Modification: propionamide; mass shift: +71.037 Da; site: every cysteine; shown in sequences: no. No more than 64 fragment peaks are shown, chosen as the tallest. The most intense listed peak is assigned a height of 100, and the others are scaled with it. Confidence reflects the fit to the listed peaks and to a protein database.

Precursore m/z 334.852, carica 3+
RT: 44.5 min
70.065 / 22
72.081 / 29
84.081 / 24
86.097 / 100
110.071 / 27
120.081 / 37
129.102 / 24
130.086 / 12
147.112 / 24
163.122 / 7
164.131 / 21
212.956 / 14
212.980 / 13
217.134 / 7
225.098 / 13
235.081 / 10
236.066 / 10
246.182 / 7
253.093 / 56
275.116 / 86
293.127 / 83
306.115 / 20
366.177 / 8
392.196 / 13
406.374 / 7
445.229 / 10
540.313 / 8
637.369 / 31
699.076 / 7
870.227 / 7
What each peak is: y1 +K 147.112, y2 +V 246.182, y4 +FF 540.313, y5 +P 637.369, y7 2+ +DH 445.229, b3 +LDH 366.177, y1-H2O 129.102, y1-NH3 130.086, internal DH-CO 225.098, internal DH 253.093, internal PFF 392.196, imm P 70.065, imm V 72.081, imm K-NH3 84.081, imm L/I 86.097, imm H 110.071, imm F 120.081
Possible peptides:
1. LDHPFFVK - 99%
Mods: none
Theoretical neutral mass: 1001.5335 Da
Share of listed intensity explained: 61%
Cleavages seen: 5 of 7
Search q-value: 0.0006
Source protein: 3-phosphoinositide-dependent protein kinase 1 (PDPK1, A0AAA9S663)
Protein positions: 138-145
Species: Bos taurus

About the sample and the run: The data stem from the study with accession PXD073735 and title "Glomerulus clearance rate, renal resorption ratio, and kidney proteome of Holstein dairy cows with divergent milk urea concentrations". This one is from Bos taurus. Recorded for this sample: strain: German Holstein; material: kidney cortex and medulla; medium: total mixed ration, 15% crude protein. Proteolysis was carried out with trypsin. The peptides were measured on Q Exactive HF.